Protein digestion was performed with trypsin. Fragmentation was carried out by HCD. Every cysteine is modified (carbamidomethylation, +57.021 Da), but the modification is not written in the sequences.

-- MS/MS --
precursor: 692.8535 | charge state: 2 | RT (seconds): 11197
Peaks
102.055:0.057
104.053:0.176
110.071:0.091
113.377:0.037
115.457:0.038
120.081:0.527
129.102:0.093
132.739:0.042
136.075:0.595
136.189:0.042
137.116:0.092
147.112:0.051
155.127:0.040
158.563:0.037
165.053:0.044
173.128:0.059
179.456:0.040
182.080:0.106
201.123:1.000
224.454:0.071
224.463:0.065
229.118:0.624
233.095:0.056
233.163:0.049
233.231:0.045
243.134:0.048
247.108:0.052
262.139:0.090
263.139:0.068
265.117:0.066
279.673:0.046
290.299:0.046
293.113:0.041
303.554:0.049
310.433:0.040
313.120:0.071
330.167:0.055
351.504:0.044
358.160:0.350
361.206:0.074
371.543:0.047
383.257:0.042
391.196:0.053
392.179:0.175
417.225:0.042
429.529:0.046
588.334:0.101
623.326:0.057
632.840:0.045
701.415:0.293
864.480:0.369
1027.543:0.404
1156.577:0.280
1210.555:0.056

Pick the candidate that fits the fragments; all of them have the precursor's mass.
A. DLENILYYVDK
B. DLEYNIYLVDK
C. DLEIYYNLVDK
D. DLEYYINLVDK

Answer D: DLEYYINLVDK.

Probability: 0.99
Matched peaks: 147.11 (y_1) | 262.14 (y_2) | 361.21 (y_3) | 588.33 (y_5) | 701.42 (y_6) | 864.48 (y_7) | 1027.54 (y_8) | 1156.58 (y_9) | 229.12 (b_2) | 358.16 (b_3) | 129.10 (y_1-H2O) | 201.12 (a_2) | 330.17 (a_3) | 243.13 (internal-LE) | 265.12 (internal-EY-CO) | 293.11 (internal-EY) | 391.20 (internal-YIN) | 102.06 (immonium E) | 136.08 (immonium Y)